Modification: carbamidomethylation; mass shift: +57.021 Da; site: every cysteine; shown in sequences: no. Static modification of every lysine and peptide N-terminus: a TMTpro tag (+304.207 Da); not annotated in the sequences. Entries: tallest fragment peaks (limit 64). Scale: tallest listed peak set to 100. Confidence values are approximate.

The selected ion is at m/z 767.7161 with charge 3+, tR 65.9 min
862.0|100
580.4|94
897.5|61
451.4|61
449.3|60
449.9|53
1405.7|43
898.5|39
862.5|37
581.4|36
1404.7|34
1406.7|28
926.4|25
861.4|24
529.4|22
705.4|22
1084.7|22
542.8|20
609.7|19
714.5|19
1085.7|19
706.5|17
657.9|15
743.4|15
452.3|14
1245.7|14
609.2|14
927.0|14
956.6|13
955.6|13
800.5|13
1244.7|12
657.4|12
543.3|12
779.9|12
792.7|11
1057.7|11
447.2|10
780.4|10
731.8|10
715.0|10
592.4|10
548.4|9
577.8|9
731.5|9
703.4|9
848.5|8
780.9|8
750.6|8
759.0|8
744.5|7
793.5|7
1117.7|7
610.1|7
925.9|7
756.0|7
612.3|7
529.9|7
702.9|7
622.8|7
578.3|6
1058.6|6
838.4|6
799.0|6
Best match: STVISYECCPGYEK [99%]
Modified residues: only the fixed ones
Chemical formula: C88[13C]14H159N19[15N]4O32S2
Precursor mass error: -2.1 ppm
Matched intensity: 53%
Observed mass: 2300.126 Da
Order not fixed by the main ion series: S1-V3, Y6-E7
What each peak is: {"y1 +K": 451.4, "y2 +E": 580.4, "y3 +Y": 743.4, "y4 +G": 800.5, "y5 +P": 897.5, "y5^2": 449.3, "y6 +C": 1057.7, "y6^2": 529.4, "y7^2 +C": 609.7, "y10^2 +SYE": 799.0, "b3 +STV": 592.4, "b4 +I": 705.4, "b5 +S": 792.7, "b7 +YE": 1084.7, "b7^2": 542.8, "b8 +C": 1244.7, "b8^2": 622.8, "b9 +C": 1404.7, "b9^2": 702.9, "b11^2 +PG": 779.9, "b12^2 +Y": 861.4, "b13^2 +E": 925.9, "b6 or y13^2": 955.6, "y1 isotope": 452.3, "y2 isotope": 581.4, "y3 isotope": 744.5, "b5 isotope": 793.5, "y5 isotope": 898.5, "y6 isotope": 1058.6}

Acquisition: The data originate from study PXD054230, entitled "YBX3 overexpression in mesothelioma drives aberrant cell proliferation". Taxon: Homo sapiens. Sample conditions: material: cultured cells; extract: OOPS interface (RNA-bound proteins); mixed conditions: mesothelioma patient-derived cell lines 7T, 8T, 13T and healthy primary control cells. The enzyme used for digestion was trypsin. The peptide ions were fragmented by CID; the mass spectrometer was Orbitrap Fusion Lumos. MS2 resolution: low (0.5 m/z tolerance).